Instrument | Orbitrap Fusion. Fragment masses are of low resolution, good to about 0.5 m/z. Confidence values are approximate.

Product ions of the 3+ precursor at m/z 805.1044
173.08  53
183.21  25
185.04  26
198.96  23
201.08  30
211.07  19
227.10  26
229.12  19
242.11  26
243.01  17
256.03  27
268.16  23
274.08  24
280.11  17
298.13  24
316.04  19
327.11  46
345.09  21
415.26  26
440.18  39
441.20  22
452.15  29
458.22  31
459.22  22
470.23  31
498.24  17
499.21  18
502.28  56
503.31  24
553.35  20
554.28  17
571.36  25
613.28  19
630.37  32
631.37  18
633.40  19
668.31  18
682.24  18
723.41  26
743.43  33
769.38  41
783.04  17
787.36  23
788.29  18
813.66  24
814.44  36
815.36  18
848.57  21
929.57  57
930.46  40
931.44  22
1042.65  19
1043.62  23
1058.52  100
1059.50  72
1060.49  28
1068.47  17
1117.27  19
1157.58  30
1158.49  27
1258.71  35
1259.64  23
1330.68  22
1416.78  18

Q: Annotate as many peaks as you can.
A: b2 173.08; b3-H2O 256.03; y2 268.16; b3 274.08; b4-H2O 327.11; b4 345.09; y3 415.26; b5-H2O 440.18; b5 458.22; y4 502.28; y4 M+1 503.31; b6-H2O 553.35; b6 571.36; y5-NH3 613.28; y5 630.37; y6 743.43; b8-H2O 769.38; b8 787.36; y7 814.44; y7 M+1 815.36; y16-H2O++ 848.57; y8 929.57; y8 M+1 930.46; y9 1058.52; y9 M+1 1059.50; y10 1157.58; y10 M+1 1158.49; y11 1258.71; y11 M+1 1259.64; y13 1416.78

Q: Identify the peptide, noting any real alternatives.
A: TATALLESPLSATVEDALQSFLK(+8) [high]

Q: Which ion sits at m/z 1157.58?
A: Ion: y10. m/z: 1157.58. Corresponds to the last 10 residues (VEDALQSFLK), charge 1+.

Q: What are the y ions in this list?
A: y2, y3, y4, y5, y6, y7, y8, y9, y10, y11 and y13.

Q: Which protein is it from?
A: Regulator of microtubule dynamics protein 3 (RMDN3, Q96TC7), residues 386 to 408.

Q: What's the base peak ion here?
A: The ion y9 accounts for m/z 1058.52: the last 9 residues (EDALQSFLK), charge 1+.